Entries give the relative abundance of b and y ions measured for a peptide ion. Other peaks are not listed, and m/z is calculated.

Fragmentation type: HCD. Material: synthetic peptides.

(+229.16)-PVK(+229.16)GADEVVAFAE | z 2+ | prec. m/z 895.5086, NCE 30
148.060	2	y1
366.166	3	y3
426.291	2	b2
513.821	21	b6(2+)
578.342	22	b7(2+)
627.877	44	b8(2+)
677.411	65	b9(2+)
712.929	100	b10(2+)
783.549	1	b3
786.464	33	b11(2+)
821.982	18	b12(2+)
911.608	1	b5
1026.635	2	b6
1155.677	2	b7
1254.746	3	b8
1353.814	3	b9
1424.851	2	b10

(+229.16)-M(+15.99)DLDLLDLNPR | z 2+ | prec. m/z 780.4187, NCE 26
272.172	11	y2
492.233	22	b2
499.299	100	y4
720.344	33	b4
840.494	33	y7
955.521	11	y8
1061.539	56	b7
1068.605	22	y9

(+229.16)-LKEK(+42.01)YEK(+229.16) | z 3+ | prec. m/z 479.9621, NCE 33
236.178	1	b2(2+)
300.700	1	b3(2+)
334.694	7	y3(2+)
376.276	76	y1
385.752	23	b4(2+)
419.747	9	y4(2+)
467.284	5	b5(2+)
471.349	40	b2
484.269	1	y5(2+)
505.318	98	y2
600.392	23	b3
668.382	100	y3
770.497	13	b4
838.487	4	y4